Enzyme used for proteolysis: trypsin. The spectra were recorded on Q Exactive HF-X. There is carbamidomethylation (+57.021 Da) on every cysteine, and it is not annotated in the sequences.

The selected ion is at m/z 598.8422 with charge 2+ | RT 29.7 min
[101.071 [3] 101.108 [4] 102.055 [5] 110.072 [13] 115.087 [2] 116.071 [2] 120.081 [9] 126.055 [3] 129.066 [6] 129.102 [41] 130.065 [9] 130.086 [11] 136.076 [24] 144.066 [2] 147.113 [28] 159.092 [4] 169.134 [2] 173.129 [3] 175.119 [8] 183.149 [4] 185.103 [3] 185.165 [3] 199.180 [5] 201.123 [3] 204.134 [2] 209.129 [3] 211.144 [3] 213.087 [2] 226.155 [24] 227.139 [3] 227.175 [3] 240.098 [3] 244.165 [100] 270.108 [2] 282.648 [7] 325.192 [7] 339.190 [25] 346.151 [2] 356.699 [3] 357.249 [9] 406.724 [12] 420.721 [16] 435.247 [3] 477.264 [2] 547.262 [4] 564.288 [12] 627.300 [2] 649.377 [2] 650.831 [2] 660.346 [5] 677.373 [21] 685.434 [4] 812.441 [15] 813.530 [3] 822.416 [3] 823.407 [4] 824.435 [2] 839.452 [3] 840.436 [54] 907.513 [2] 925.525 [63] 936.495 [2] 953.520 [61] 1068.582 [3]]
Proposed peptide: (fo)-RIHELYLPK [more likely than not]
Observed mass: 1195.670 Da
Fragment assignments: y1 = 147.113; y2 = 244.165; y3 = 357.249; b1 = 185.103; b3 = 435.247; b4 = 564.288; b4++ = 282.648; b5 = 677.373; b5++ = 339.190; b6 = 840.436; b6++ = 420.721; b7 = 953.520; b7++ = 477.264; y1-H2O = 129.102; y1-NH3 = 130.086; y2-H2O = 226.155; y2-NH3 = 227.139; b4-NH3 = 547.262; b5-NH3 = 660.346; b6-NH3 = 823.407; b7-NH3 = 936.495; a5 = 649.377; a6 = 812.441; a7 = 925.525; LP-CO internal = 183.149; LP internal = 211.144; immonium K = 101.108; immonium E = 102.055; immonium H = 110.072; immonium Y = 136.076